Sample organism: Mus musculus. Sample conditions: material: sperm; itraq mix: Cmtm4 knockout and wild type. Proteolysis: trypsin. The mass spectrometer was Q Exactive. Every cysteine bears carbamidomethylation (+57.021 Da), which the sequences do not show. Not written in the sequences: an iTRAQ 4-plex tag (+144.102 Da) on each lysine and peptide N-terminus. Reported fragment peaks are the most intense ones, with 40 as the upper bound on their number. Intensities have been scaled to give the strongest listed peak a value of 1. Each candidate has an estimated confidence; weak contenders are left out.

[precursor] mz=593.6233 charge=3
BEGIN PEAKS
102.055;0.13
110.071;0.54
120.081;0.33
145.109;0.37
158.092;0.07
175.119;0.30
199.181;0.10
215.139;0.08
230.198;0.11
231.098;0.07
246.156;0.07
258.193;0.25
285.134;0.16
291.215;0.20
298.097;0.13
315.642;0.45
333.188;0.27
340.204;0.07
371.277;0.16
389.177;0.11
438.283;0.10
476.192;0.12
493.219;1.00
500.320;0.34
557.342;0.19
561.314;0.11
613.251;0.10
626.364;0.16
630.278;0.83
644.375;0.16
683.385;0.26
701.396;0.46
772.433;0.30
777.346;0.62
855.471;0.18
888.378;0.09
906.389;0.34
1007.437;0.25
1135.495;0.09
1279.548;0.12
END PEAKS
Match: ILEGSGATEFHCSAR (prob. 99%)
Mods: only the fixed ones
Calculated monoisotopic mass: 1777.8539 Da
Precursor mass error: -3.3 ppm
From protein: Copper homeostasis protein cutC homolog (Cutc, Q9D8X1)
Protein positions: 211-225
Measured neutral mass: 1777.848 Da
Stretches of unproven order: none
Fragment assignments: 493.219 [y4], 630.278 [y5], 777.346 [y6], 110.071 [imm H], 701.396 [b6], 315.642 [y5(2+)], 145.109 [cleaved tag], 500.320 [b3], 906.389 [y7], 120.081 [imm F], 772.433 [b7], 175.119 [y1], 333.188 [y3], 683.385 [b6-18], 258.193 [b1], 1007.437 [y8], 557.342 [b4], 855.471 [b8-18], 644.375 [b5], 626.364 [b5-18], 371.277 [b2], 285.134 [int(FH)], 298.097 [int(HC)], 102.055 [imm E], 476.192 [y4-17], 1279.548 [y12], 230.198 [a1], 389.177 [y6(2+)], 613.251 [y5-17], 1135.495 [y10], 888.378 [y7-18], 231.098 [int(TE)], 246.156 [y2], 158.092 [y1-17]